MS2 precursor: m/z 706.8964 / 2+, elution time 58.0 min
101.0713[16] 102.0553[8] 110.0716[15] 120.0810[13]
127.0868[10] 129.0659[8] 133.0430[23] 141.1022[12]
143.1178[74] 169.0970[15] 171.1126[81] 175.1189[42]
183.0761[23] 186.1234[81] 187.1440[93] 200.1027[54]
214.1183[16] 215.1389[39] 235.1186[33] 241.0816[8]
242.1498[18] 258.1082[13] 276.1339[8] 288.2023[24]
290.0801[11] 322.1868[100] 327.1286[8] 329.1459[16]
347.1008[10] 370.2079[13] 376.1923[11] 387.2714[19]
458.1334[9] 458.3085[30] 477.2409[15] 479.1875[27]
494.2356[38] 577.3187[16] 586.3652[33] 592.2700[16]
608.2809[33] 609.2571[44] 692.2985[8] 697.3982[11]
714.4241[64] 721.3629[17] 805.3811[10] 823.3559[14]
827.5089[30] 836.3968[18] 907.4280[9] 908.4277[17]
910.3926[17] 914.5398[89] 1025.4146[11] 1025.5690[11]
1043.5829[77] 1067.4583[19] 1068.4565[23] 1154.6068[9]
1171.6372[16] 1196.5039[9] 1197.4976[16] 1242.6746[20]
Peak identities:
175.12	y1
288.20	y2
387.27	y3
458.31	y4
586.37	y5
714.42	y6
827.51	y7
914.54	y8
1043.58	y9
1171.64	y10
1242.67	y11
171.11	b2
242.15	b3
370.21	b4
697.40	y6-NH3
1025.57	y9-H2O
1154.61	y10-NH3
577.32	y10-H2O 2+
143.12	a2
329.15	int. AQE
101.07	immonium Q
102.06	immonium E
Call: AVAQESLQQAVIR, 99%
Precursor mass error: -0.1 ppm
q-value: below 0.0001
Source protein: Coiled-coil-helix-coiled-coil-helix domain containing 3a (chchd3a, A0A8P4KI91)
Position in protein: 423-435
Species: Dicentrarchus labrax
Precursor neutral mass: 1411.778 Da
Stretches of unproven order: A1-V2

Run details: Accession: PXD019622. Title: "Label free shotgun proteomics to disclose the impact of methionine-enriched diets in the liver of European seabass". The material is from Dicentrarchus labrax. Conditions of this sample: material: liver; time: 85 days of feeding. The proteins were cleaved with trypsin. Spectra were acquired on Q Exactive.